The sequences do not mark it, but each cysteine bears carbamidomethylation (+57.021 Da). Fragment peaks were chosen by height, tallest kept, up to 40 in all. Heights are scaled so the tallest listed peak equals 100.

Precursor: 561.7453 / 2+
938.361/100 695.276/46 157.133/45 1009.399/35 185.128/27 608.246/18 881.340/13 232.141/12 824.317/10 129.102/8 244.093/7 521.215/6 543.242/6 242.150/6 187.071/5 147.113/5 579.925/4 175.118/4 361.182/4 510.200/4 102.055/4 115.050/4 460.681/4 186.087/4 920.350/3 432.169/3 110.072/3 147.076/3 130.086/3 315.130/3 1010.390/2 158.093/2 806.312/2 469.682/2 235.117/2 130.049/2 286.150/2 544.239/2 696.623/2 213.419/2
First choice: LAGGESSCEGR - 0.99
Modifications: only the fixed ones
Calculated monoisotopic mass: 1121.4771 Da
Precursor mass error: -1.0 ppm
Source protein: Scavenger receptor cysteine-rich type 1 protein M130 (Cd163, Q2VLH6)
Taxon: Mus musculus
Observed mass: 1121.476 Da
Order not fixed by the main ion series: none
Assignments: 102.055 = Imm-E; 115.050 = internal-GG; 157.133 = a2; 158.093 = y1-17; 175.118 = y1; 185.128 = b2; 186.087 = internal-AGG; 187.071 = internal-GE; 232.141 = y2; 242.150 = b3; 244.093 = internal-GGE; 315.130 = internal-AGGE; 361.182 = y3; 432.169 = y8-18^2+; 460.681 = y9-18^2+; 469.682 = y9^2+; 521.215 = y4; 608.246 = y5; 695.276 = y6; 806.312 = y7-18; 824.317 = y7; 881.340 = y8; 920.350 = y9-18; 938.361 = y9; 1009.399 = y10

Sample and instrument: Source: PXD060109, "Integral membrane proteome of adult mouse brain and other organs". The material is from Mus musculus. Recorded for this sample: genotype: wild type; material: heart; extract: integral membrane fraction (carbonate-extracted); time: adult. enzyme=trypsin.